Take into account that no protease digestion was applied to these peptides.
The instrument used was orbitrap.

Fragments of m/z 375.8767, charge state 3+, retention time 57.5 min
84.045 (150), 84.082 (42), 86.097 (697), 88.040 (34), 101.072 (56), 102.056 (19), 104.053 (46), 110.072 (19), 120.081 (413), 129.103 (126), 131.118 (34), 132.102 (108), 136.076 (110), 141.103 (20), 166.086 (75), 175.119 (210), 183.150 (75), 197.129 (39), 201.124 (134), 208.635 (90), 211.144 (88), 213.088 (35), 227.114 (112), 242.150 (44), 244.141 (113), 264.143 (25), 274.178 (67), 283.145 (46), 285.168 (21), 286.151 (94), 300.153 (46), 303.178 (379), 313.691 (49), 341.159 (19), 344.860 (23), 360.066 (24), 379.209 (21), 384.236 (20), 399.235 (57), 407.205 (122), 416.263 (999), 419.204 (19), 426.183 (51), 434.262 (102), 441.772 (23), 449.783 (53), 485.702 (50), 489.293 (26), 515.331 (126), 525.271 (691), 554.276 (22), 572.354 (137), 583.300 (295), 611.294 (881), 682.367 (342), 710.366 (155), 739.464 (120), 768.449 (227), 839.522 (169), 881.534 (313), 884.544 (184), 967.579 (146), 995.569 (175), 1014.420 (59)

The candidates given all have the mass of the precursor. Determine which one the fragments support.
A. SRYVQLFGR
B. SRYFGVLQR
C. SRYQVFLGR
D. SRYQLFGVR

It's B: SRYFGVLQR.

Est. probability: 99%
Peak annotations: 416.263 [y3] | 611.294 [b5] | 86.097 [imm(L/I)] | 120.081 [imm(F)] | 303.178 [y2] | 682.367 [a6] | 583.300 [a5] | 175.119 [y1] | 710.366 [b6] | 84.045 [imm(Q-NH3)] | 572.354 [y5] | 515.331 [y4] | 407.205 [b3] | 244.141 [b2] | 227.114 [b2-NH3] | 136.076 [imm(Y)] | 286.151 [y2-NH3] | 208.635 [y3(2+)] | 399.235 [y3-NH3] | 101.072 [imm(Q)] | 242.150 [internal LQ] | 554.276 [b4] | 285.168 [y2-H2O] | 379.209 [a3]